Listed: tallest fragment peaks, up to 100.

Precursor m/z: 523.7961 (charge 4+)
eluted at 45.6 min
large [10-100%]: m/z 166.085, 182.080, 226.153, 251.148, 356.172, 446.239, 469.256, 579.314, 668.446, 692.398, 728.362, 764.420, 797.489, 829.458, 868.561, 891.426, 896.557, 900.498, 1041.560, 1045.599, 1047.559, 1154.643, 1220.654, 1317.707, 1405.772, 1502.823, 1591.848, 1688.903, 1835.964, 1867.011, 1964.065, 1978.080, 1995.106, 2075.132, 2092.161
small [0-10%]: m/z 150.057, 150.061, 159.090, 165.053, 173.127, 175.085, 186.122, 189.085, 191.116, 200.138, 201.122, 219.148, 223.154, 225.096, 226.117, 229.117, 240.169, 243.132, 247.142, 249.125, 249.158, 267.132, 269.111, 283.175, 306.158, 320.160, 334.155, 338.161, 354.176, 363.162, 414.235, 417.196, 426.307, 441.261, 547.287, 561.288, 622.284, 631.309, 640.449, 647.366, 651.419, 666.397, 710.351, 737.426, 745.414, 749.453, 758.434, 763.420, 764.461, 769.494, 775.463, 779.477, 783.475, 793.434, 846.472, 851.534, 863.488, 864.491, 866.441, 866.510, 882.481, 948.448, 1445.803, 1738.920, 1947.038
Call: KKFWGKYLYEIARRHP
Confidence: 99%
Other contenders: -
Modifications: none
Molecular formula: C101H150N28O21
Theoretical neutral mass: 2091.1530 Da
Explained intensity: 30%
Backbone bonds with an ion: 10 of 15
Protein match: Albumin (ALB, P02769)
Protein positions: 155-170
Protein's organism: Bos taurus
Neutral mass: 2091.155 Da
Assignments:
- 159.090: imm(W)
- 240.169: b2-NH3
- 647.366: b5
- 749.453: y6
- 758.434: b6-NH3
- 764.420: b12^2
- 775.463: b6
- 1041.560: y8
- 1154.643: y9
- 1317.707: y10
- 1445.803: y11
- 1502.823: y12
- 1688.903: y13
- 1835.964: y14
- 1947.038: y15-NH3
- 1964.065: y15
- 2092.161: prec
Looks chimeric with: FAHLPKSTF (2+), giving y1 166.085, y2 267.132, b3 356.172, b4 469.256, y5 579.314, y6 692.398, y7 829.458, b8 882.481, y8 900.498

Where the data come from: The study covers Homo sapiens and Human immunodeficiency virus 1. Sample details: strain: CD4.221-C*12:02; material: B lymphoblastoid cells; treatment: HIV-1 NL4-3 PolV472A infection; genotype: virus Pol V472A mutant; time: 3 days post infection; extract: HLA class I peptides (W6/32 immunoprecipitation); fraction: even fraction pool. Digestion protocol: none (no protease). The instrument was Q Exactive HF.